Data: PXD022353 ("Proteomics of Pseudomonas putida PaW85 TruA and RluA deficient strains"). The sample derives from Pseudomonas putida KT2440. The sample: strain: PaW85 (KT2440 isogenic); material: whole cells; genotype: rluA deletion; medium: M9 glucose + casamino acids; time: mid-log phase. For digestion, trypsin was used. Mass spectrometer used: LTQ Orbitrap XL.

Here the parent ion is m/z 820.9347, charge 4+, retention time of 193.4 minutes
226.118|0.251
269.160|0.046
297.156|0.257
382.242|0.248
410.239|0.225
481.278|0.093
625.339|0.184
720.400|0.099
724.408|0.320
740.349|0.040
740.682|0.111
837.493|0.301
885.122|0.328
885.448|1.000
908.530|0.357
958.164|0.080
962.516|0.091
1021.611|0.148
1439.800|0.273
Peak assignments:
625.339	y5
724.408	y6
837.493	y7
908.530	y8
1021.611	y9
1439.800	y13
720.400	y13++
962.516	y18++
226.118	b3
297.156	b4
410.239	b5
481.278	b6
269.160	a4
382.242	a5
Rank 1: AGPALAAGC[+57.0215]TM[+15.9949]VLKPASQTPYSALALVELAHR (0.90)
Molecular formula: C144H238N40O43S2
Calculated monoisotopic mass: 3279.7108 Da
Share of listed intensity explained: 65%
Bond coverage: 11 of 31
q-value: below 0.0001
Protein: Glutarate-semialdehyde dehydrogenase (davD, Q88RC0)
Residues: 167-198
Protein's organism: Pseudomonas putida
Order not fixed by the main ion series: A1-P3, A7-K14, P15-T19, P20-A23, E28-R32